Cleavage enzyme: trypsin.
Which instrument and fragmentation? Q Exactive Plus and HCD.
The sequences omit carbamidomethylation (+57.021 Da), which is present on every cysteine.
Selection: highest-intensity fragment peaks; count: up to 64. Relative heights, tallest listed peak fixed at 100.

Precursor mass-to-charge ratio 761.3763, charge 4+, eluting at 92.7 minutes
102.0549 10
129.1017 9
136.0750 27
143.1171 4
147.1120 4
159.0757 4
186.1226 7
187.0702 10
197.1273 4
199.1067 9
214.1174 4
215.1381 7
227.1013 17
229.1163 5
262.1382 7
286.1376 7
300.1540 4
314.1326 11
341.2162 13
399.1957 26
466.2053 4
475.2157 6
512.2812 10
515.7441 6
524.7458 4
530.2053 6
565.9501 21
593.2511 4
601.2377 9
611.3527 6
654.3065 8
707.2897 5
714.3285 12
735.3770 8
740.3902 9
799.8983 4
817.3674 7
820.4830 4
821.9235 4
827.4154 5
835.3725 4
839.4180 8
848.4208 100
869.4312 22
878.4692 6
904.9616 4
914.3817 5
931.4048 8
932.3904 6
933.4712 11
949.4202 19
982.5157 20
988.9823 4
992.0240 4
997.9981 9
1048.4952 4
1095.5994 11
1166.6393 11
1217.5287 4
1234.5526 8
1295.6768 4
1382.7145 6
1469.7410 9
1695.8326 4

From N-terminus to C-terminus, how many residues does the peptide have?
Residue count: 27.

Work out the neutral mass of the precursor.
Applying (m/z − 1.00728) × 4 yields 3041.476 Da.

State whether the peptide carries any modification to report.
No modification to report.

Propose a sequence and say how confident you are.
ELKEDGYNVEGLPESSEALIEEVIHDK (prob. 99%)

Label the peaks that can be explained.
848.4208: y15(2+) | 136.0750: immonium Y | 399.1957: y3 | 869.4312: y7 | 565.9501: y15(3+) | 982.5157: y8 | 949.4202: b8 | 227.1013: internal PE | 714.3285: b13-17(2+) | 933.4712: y17(2+) | 1095.5994: y9 | 1166.6393: y10 | 314.1326: internal PES | 187.0702: internal EG | 102.0549: a1 | 512.2812: y4 | 129.1017: y1-18 | 1469.7410: y13 | 740.3902: y6 | 199.1067: internal PE-28 | 997.9981: y18(2+) | 931.4048: b8-18 | 839.4180: y15-18(2+) | 1234.5526: b11 | 735.3770: y13(2+) | 654.3065: b6-18 | 817.3674: b7-18 | 262.1382: y2 | 186.1226: internal NV-28 | 286.1376: internal VEG | 215.1381: a2 | 932.3904: b8-17 | 1382.7145: y12 | 611.3527: y5 | 530.2053: internal PESSE | 475.2157: b8(2+) | 515.7441: b9-18(2+) | 229.1163: internal VE | 1217.5287: b11-17 | 466.2053: b8-18(2+) | 1695.8326: y15 | 835.3725: b7 | 300.1540: internal EGL | 214.1174: internal NV | 1048.4952: b9 | 904.9616: y16(2+) | 988.9823: y18-18(2+) | 524.7458: b9(2+) | 1295.6768: y11 | 147.1120: y1 | 799.8983: y14(2+) | 159.0757: internal EG-28

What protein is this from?
magnesium chelatase (AXG93_2210s1010, A0A176VWT1), residues 731 to 757.

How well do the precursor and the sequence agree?
The calculated m/z is 761.3752, so the error is +1.4 ppm.

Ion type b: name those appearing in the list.
b7, b8, b9 and b11.

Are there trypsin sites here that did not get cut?
Cleavage was missed after K3, for a total of 1.